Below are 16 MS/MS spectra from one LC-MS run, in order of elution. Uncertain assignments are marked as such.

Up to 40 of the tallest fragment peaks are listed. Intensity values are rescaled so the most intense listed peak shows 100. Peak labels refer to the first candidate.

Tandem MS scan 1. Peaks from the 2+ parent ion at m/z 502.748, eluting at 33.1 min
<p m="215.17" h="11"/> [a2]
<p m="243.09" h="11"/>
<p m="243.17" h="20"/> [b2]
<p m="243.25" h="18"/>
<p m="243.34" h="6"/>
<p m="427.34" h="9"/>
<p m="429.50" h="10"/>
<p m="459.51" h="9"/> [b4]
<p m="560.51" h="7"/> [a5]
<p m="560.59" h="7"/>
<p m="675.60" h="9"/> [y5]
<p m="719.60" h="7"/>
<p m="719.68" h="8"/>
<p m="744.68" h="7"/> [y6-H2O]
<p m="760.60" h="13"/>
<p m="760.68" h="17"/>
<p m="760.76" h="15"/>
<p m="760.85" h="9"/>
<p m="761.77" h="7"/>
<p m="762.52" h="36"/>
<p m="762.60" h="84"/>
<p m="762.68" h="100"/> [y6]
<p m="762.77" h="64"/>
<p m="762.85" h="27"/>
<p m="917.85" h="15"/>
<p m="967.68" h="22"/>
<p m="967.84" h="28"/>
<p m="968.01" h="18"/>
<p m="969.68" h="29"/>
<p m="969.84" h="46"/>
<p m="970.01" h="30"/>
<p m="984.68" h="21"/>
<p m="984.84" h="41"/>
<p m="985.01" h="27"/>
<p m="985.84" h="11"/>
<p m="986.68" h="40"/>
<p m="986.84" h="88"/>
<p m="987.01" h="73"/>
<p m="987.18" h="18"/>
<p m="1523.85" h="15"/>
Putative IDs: {"IESEEELR": 0.50, "other": 0.50}

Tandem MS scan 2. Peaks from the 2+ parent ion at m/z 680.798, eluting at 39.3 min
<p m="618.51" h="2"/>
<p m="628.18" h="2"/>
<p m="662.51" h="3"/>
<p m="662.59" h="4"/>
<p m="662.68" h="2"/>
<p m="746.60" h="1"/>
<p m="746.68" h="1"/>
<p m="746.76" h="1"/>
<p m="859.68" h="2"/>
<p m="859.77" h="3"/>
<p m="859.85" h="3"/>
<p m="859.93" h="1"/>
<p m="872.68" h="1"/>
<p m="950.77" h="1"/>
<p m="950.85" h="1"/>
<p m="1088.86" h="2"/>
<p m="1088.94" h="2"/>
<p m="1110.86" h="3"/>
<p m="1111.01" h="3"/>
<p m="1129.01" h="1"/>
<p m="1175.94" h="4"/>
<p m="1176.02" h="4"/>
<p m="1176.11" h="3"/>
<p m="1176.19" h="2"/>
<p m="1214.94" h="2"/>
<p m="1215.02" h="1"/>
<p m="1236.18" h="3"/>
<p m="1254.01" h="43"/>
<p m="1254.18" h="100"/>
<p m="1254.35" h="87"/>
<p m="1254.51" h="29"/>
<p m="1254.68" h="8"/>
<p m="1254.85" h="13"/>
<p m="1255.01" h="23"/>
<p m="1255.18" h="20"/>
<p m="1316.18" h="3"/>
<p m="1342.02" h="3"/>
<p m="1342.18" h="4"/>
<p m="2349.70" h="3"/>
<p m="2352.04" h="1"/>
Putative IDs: {"SYC(+57.02)TDNAAM(+15.99)IAK": 0.40, "other": 0.60}

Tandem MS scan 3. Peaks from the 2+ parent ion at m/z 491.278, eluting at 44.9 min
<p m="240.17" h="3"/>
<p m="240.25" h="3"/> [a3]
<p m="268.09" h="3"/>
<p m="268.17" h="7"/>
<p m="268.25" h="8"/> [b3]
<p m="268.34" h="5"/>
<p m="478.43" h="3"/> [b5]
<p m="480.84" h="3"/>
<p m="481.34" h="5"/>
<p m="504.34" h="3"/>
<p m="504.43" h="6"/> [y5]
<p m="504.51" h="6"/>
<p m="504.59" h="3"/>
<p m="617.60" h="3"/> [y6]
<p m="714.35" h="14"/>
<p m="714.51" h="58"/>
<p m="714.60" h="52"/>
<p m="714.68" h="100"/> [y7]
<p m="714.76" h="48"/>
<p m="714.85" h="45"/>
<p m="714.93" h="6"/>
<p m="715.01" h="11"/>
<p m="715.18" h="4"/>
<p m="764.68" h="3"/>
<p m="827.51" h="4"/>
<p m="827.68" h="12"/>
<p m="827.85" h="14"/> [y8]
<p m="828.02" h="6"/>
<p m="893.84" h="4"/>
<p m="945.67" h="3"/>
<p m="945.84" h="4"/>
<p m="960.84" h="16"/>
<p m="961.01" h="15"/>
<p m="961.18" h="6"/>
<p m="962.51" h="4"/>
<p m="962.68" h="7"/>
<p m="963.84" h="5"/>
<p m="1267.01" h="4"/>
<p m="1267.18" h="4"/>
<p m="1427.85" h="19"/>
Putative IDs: {"GPLPIGSNAR": 0.65, "other": 0.35}

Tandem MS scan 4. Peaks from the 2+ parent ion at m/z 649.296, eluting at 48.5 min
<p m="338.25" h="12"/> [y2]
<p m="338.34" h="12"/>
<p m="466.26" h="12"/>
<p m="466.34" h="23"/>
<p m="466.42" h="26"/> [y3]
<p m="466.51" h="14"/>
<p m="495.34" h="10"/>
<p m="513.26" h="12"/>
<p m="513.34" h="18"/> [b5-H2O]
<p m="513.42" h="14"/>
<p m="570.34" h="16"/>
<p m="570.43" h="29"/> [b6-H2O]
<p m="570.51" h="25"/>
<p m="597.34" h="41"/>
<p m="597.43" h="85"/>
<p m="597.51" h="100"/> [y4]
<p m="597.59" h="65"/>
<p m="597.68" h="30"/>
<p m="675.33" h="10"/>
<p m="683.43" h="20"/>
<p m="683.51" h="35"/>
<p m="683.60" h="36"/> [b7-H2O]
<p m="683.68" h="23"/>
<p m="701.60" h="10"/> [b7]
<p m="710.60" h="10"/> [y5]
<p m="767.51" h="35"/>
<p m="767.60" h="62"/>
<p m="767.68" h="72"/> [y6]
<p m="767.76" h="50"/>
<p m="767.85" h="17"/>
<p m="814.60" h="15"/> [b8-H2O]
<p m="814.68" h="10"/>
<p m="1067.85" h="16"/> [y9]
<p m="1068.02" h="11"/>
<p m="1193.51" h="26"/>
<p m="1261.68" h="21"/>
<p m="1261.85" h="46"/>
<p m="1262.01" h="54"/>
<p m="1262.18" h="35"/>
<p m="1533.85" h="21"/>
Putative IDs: {"ETDGQGIMQYR": 0.90}

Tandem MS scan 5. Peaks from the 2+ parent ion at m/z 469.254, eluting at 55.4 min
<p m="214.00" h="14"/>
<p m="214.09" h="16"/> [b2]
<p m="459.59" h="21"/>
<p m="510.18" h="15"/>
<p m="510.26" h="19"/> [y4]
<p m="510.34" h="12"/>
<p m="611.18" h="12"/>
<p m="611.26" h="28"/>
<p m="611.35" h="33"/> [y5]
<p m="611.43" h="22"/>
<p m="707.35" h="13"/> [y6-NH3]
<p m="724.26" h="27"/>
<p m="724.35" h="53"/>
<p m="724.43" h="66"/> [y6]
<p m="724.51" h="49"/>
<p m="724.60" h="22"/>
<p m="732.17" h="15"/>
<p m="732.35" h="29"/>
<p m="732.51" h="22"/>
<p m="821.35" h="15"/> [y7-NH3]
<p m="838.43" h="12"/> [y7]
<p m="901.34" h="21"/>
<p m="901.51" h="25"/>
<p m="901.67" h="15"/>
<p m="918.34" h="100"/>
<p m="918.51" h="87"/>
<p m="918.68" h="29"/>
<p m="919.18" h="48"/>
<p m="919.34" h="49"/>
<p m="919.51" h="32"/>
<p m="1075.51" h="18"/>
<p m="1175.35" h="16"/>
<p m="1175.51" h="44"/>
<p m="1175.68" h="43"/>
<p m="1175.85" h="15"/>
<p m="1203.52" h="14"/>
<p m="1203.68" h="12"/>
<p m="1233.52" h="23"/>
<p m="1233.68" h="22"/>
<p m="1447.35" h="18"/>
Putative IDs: {"VNLTDTFK": 0.90}

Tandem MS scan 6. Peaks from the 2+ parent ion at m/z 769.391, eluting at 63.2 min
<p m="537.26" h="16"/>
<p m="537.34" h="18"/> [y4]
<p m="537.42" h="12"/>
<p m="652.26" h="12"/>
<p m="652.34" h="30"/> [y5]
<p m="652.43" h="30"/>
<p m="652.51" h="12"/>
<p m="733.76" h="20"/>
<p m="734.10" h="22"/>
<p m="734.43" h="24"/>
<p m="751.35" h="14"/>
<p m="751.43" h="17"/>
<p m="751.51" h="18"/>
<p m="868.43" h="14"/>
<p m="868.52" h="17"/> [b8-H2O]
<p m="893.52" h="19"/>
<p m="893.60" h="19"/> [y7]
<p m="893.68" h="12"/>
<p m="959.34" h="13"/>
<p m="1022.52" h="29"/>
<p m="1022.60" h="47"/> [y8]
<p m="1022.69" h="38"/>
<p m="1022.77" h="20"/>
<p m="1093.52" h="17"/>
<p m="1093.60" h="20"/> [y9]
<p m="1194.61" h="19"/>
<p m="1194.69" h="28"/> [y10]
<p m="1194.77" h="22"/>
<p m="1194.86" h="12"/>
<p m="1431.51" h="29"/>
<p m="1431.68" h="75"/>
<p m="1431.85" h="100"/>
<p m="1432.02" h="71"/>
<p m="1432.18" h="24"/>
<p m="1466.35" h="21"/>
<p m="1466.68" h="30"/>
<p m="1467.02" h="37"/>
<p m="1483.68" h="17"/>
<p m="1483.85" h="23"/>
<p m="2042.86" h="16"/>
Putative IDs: {"ETITAEQIDYINK": 0.90}

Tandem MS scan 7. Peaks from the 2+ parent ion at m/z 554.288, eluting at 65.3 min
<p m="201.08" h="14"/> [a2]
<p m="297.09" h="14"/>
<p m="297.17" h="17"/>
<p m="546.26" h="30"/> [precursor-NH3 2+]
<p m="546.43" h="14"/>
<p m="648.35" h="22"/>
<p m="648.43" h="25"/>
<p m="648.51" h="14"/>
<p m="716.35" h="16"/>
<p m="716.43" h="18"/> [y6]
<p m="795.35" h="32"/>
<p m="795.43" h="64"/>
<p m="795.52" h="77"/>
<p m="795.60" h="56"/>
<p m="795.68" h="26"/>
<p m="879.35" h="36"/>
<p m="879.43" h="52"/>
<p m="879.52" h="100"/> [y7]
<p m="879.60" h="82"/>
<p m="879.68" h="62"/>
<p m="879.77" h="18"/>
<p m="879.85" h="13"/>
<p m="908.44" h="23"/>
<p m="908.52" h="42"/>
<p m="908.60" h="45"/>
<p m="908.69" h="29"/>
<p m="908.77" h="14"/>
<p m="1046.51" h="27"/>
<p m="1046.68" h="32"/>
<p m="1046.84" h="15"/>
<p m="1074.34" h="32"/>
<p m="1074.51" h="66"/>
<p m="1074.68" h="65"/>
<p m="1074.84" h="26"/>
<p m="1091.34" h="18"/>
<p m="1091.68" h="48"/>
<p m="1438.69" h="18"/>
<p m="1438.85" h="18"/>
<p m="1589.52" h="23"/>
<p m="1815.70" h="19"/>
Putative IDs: {"DIYDLNNLK": 0.55, "other": 0.45}

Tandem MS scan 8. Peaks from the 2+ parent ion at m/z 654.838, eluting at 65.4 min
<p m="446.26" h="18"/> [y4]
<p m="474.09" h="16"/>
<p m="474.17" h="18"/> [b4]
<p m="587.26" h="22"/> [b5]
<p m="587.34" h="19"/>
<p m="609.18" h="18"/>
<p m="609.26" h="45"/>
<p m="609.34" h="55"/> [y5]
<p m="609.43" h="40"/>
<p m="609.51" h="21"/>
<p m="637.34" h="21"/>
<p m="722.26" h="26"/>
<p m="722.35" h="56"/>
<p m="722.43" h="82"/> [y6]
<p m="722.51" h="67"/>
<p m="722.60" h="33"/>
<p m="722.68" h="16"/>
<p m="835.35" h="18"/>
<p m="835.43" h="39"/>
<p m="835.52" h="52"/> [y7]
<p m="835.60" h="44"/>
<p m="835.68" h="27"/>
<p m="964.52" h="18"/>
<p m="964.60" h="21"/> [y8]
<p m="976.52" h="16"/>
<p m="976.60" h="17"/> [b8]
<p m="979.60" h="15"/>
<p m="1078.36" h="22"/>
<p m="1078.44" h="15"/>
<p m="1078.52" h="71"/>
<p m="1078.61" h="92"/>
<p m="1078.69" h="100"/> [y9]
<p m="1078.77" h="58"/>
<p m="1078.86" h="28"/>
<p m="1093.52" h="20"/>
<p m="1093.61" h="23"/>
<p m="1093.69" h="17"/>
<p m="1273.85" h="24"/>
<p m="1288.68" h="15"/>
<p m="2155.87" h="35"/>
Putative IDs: {"TENEILYLGEK": 0.99}

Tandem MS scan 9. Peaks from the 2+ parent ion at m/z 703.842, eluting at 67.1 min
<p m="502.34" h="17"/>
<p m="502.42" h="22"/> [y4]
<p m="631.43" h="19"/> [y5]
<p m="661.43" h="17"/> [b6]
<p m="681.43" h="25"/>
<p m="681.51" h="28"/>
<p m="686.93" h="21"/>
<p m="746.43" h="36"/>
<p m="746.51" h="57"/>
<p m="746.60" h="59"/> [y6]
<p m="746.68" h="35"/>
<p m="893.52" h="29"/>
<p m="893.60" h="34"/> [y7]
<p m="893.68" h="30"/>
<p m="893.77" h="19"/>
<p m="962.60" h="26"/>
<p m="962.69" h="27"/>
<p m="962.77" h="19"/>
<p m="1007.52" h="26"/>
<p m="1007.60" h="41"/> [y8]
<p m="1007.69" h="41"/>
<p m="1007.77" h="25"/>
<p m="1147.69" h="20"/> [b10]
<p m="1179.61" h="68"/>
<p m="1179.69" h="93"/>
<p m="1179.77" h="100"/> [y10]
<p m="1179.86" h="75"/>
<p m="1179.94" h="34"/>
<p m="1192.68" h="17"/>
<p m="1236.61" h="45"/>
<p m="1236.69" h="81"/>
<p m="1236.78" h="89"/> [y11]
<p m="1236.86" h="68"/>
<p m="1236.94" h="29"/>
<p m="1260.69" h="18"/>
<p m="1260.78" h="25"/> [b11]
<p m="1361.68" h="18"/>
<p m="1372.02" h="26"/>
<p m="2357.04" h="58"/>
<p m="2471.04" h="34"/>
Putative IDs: {"(+57.02)-LGGDNFDEEIIK": 0.30, "other": 0.70}

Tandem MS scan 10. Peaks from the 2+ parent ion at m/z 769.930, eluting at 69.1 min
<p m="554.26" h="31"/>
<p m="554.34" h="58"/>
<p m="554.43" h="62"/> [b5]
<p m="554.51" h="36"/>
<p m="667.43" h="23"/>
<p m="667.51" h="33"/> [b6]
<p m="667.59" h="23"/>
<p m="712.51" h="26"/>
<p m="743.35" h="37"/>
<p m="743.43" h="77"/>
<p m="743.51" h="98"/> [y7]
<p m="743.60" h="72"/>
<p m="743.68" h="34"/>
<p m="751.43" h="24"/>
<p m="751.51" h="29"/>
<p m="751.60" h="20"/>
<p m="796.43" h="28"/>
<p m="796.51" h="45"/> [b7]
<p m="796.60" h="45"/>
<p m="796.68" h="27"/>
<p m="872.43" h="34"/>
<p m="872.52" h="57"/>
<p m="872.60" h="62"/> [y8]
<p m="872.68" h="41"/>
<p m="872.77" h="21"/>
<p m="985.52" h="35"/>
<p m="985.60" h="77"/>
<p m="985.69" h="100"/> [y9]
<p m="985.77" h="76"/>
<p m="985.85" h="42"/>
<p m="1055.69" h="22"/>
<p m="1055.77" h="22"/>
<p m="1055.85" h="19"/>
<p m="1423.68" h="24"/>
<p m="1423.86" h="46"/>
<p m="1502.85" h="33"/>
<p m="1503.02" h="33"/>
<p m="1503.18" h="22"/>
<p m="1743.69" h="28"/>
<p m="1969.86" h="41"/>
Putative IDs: {"(+57.02)-VLANVIEPSVGVER": 0.35, "other": 0.65}

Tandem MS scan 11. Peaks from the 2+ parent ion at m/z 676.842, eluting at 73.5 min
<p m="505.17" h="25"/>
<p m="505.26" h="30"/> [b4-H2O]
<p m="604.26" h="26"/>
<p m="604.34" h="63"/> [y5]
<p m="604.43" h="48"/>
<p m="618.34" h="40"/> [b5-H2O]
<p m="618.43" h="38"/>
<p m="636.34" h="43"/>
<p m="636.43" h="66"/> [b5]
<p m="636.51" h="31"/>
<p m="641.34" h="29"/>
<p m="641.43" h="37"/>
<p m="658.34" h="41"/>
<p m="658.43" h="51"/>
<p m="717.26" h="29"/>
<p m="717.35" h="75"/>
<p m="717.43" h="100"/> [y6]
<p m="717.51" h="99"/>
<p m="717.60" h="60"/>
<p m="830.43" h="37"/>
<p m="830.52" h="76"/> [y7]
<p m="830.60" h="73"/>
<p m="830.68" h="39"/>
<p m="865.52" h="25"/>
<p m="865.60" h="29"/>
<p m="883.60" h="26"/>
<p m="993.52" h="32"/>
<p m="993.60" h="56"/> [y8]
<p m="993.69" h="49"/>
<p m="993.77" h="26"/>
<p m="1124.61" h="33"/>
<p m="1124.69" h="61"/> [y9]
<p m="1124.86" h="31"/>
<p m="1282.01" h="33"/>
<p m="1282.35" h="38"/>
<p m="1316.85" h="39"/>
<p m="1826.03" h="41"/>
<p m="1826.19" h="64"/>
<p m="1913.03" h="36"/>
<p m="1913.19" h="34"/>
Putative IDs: {"EVMYILDQDVK": 0.90}

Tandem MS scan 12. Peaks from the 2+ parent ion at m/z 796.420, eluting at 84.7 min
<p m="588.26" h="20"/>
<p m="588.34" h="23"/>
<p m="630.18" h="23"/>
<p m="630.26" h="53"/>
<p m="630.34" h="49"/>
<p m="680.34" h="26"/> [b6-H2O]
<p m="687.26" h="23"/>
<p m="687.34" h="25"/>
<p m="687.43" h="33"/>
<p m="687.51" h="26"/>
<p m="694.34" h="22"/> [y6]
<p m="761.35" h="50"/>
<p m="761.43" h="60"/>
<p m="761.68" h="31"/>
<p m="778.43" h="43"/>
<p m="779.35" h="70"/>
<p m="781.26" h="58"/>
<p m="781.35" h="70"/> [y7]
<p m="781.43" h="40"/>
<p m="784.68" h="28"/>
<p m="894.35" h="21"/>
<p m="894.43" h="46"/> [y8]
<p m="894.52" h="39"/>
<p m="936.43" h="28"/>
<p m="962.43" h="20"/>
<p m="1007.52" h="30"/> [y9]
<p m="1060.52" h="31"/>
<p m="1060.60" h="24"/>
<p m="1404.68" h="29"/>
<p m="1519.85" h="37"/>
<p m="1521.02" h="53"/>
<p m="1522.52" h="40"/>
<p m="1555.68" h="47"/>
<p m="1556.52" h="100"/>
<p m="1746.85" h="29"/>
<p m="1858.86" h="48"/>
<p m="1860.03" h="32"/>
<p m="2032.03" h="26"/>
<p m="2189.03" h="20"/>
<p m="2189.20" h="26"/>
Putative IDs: {"ENLDLLISQANAYK": 0.85, "other": 0.15}

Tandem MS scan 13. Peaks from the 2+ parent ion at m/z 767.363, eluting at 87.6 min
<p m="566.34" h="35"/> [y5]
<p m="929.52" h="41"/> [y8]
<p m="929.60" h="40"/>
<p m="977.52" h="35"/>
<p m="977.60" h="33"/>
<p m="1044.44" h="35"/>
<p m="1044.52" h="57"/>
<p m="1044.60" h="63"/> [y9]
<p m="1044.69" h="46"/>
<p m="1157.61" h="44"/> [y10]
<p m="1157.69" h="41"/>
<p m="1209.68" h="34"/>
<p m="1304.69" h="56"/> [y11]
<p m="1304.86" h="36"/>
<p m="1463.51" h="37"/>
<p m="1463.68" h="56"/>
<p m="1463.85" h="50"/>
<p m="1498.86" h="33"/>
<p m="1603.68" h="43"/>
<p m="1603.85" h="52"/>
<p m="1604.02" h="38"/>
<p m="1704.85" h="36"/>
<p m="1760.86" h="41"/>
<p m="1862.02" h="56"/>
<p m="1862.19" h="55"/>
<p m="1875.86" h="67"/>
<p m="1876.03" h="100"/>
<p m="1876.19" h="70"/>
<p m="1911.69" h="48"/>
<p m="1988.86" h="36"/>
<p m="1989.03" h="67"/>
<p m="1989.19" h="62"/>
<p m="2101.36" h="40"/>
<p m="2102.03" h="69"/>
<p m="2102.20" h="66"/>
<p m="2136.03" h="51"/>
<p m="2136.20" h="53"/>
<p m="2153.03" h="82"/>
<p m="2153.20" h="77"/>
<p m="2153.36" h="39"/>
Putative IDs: {"NDFLDYTVSFANK": 0.85, "other": 0.15}

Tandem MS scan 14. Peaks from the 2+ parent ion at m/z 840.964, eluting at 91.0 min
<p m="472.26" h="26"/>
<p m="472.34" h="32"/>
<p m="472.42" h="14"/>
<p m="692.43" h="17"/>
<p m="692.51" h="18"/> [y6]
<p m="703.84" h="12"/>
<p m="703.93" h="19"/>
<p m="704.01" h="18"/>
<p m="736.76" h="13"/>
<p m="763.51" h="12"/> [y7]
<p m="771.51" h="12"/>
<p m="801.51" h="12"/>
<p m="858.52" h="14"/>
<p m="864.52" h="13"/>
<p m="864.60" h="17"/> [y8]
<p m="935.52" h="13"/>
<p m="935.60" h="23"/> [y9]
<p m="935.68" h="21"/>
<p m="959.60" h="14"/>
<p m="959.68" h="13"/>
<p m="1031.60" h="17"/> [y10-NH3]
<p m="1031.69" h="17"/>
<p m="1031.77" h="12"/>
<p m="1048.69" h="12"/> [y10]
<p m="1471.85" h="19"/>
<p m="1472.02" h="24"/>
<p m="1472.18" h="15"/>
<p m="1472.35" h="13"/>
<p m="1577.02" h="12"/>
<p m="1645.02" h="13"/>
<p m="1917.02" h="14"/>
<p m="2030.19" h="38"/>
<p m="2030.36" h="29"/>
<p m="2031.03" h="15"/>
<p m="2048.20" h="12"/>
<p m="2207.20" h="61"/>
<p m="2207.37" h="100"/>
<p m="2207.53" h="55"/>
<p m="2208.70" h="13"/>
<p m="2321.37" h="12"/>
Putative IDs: {"YNLELIATAPSVVYK": 0.85, "other": 0.15}

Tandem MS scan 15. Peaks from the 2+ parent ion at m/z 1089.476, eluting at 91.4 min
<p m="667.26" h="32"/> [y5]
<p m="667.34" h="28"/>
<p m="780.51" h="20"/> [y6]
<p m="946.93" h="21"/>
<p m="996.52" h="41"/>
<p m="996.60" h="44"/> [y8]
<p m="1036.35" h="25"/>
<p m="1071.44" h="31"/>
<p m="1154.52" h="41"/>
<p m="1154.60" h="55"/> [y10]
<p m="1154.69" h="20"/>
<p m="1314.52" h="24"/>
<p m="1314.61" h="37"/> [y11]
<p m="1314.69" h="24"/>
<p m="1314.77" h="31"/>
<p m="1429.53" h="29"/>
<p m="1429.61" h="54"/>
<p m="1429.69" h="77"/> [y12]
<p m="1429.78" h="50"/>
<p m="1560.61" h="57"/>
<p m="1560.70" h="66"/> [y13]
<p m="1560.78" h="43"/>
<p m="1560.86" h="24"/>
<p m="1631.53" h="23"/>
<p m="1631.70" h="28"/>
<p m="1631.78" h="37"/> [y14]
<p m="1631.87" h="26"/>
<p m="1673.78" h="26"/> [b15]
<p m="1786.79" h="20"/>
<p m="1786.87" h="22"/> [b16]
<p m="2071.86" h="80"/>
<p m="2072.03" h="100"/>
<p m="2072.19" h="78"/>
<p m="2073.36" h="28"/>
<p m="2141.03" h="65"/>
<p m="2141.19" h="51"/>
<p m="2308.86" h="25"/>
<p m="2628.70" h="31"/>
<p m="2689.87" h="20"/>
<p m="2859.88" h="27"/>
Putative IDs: {"DGIM(+15.99)IAMDC(+57.02)ASSELYLEDK at M+1": 0.98}

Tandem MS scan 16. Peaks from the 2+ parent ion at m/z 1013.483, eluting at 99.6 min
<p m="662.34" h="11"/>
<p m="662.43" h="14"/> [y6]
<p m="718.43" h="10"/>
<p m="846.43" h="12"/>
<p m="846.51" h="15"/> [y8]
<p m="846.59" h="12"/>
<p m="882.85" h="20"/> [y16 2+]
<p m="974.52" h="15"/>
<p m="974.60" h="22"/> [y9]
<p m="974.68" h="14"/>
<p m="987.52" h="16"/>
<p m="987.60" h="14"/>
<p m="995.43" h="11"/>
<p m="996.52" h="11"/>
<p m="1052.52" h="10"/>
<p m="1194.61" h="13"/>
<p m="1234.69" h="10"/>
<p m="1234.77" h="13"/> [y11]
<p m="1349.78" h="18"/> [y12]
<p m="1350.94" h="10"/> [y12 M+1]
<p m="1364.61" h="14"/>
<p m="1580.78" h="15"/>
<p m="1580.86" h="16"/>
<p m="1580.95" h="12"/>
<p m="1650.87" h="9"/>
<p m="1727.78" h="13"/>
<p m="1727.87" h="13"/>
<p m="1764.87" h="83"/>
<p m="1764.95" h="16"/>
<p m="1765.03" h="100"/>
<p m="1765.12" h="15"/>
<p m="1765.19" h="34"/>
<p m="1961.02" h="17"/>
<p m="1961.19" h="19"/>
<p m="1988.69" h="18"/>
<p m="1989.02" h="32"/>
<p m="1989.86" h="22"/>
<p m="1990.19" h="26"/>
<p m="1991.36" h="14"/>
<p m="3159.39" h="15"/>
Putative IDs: {"M(+15.99)NPSTEDFLQAIETVDAK at M+1": 0.80, "M(+15.99)N(+0.98)PSTEDFLQAIETVDAK": 0.10}
A deamidated peptide is hard to tell from a heavier isotope of the unmodified one.

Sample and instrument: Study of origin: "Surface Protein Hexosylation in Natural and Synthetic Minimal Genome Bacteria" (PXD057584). The study's record names Mycoplasmoides genitalium G37 and Mycoplasma mycoides subsp. capri str. GM12. The sample: strain: JCVI-Syn3A; material: membrane-enriched cell fraction; genotype: synthetic minimal genome; medium: SP4 medium with 3 mg/mL maltose; time: stationary phase; extract: trypsin/Lys-C digest, C18 cleanup. Proteins were cut into peptides with trypsin. The spectra were recorded on LTQ Orbitrap Velos Pro. MS2 resolution: low (0.5 m/z tolerance).